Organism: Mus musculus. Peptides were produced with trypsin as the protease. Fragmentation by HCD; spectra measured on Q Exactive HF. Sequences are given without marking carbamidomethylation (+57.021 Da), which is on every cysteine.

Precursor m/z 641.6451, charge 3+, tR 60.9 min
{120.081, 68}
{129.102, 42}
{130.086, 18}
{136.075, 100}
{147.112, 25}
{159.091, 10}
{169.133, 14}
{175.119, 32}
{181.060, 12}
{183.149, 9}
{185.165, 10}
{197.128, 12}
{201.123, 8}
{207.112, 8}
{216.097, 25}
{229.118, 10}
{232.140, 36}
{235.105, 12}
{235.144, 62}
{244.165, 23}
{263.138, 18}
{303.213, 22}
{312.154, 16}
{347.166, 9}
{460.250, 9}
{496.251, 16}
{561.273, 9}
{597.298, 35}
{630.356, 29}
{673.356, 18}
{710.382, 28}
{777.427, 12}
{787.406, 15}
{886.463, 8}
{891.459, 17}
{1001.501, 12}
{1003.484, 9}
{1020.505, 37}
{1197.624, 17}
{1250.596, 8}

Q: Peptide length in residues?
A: It has 17 residues.

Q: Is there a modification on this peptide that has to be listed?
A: No, none to report.

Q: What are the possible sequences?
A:
1. SQEFSFPVDVNPASDKR - near certain

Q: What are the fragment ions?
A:
* 175.12 = y1 +R
* 303.21 = y2 +K
* 673.36 = y6
* 787.41 = y7 +N
* 886.46 = y8 +V
* 1001.50 = y9 +D
* 1197.62 = y11 +PV
* 216.10 = b2 +SQ
* 312.15 = PVD internal
* 120.08 = immonium F

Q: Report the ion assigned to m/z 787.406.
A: m/z 787.406 = y7; the last 7 residues (NPASDKR), charge 1+.

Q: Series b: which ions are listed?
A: b2.

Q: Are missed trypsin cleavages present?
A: n = 1; after K16.

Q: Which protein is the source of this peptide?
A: Ankyrin repeat and KH domain containing 1 (Ankhd1, E9PUR0), residues 1612 to 1628.